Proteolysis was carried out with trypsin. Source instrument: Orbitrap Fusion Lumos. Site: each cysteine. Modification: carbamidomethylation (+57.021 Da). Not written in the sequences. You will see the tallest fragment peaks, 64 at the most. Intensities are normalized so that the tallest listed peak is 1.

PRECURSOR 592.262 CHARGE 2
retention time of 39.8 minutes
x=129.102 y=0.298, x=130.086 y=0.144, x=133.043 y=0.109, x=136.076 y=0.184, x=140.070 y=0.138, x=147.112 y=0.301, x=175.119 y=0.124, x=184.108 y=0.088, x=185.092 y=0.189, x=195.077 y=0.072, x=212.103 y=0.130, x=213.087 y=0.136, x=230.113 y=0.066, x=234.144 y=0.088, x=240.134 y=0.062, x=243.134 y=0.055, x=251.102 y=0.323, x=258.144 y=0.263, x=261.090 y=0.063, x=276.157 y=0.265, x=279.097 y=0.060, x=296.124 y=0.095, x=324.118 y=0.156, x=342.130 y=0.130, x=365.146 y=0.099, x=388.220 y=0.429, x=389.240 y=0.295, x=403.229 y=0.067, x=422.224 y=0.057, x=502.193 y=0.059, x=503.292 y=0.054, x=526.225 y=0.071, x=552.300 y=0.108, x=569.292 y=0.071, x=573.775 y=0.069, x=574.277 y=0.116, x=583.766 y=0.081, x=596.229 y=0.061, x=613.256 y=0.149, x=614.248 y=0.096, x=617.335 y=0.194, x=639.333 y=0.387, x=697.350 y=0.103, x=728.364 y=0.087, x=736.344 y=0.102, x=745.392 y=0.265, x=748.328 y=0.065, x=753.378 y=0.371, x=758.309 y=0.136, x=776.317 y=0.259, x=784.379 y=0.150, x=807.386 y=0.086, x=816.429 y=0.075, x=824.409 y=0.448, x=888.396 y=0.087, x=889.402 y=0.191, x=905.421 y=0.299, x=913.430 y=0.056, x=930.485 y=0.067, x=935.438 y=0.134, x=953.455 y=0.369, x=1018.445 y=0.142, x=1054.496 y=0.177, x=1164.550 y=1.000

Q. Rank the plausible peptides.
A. {"DYCQNNLTR": 0.99}

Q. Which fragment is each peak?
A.
- y_1, 175.119
- y_4, 503.292
- y_5, 617.335
- y_6, 745.392
- y_7, 905.421
- b_2, 279.097
- y_6-NH3, 728.364
- y_7-NH3, 888.396
- a_2, 251.102
- immonium C(cam), 133.043
- immonium Y, 136.076
Likely also present: QTEANSYLEK [z=2] - y_1 147.112, b_2 230.113, y_2 276.157, y_3 389.240, y_4 552.300, y_5 639.333, y_6 753.378, y_7 824.409, y_8 953.455, y_9 1054.496